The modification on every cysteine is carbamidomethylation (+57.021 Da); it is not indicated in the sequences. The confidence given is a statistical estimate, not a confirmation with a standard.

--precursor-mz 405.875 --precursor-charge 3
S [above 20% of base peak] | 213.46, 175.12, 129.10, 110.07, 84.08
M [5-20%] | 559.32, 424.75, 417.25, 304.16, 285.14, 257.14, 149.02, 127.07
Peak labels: {"y1": 175.12, "y2": 304.16, "y3": 417.25, "y5": 559.32, "b2": 285.14, "a2": 257.14, "K-NH3 immonium": 84.08, "H immonium": 110.07}
Peptide candidates:
1. HFEKDAALER (prob. 99%)
Chemical formula: C53H82N16O17; Backbone bonds with an ion: 5 of 9; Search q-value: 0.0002; Residues the ladder does not order: H1-F2, E3-D5

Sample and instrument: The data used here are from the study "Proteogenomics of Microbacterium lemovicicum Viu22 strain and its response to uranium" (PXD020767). The sample material stems from Microbacterium sp. LEw-1055. Recorded for this sample: strain: Viu22. Cleaved with trypsin. MS used: Q Exactive HF.